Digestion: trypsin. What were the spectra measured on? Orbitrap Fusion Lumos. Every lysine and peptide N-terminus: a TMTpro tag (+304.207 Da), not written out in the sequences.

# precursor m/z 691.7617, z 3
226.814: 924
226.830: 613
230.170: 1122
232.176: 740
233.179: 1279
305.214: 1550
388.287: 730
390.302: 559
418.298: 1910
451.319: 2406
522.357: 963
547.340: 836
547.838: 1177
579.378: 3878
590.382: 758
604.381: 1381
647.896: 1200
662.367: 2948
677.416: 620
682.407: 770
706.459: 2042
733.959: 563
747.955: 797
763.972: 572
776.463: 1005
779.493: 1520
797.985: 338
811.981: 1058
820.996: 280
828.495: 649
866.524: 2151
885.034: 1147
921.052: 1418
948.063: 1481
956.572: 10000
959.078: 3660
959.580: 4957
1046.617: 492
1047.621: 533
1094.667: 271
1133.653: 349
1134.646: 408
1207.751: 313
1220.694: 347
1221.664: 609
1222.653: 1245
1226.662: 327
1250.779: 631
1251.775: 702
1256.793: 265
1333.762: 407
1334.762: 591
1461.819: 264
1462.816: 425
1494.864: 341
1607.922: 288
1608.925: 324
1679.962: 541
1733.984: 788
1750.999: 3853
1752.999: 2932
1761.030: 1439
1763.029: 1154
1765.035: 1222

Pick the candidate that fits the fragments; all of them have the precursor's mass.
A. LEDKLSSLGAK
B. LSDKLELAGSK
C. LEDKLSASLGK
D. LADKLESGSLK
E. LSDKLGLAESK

Option A.

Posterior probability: 0.99
Peak annotations: 451.319 is y1 +K | 522.357 is y2 +A | 579.378 is y3 +G | 779.493 is y5 +SL | 866.524 is y6 +S | 706.459 is y8 2+ +KL | 763.972 is y9 2+ +D | 828.495 is y10 2+ +E | 418.298 is b1 +L | 547.340 is b2 +E | 662.367 is b3 +D | 1094.667 is b4 +K | 547.838 is b4 2+ | 1207.751 is b5 +L | 604.381 is b5 2+ | 647.896 is b6 2+ +S | 747.955 is b8 2+ +SL | 776.463 is b9 2+ +G | 811.981 is b10 2+ +A | 682.407 is b7-H2O 2+ | 390.302 is a1 | 305.214 is intact tag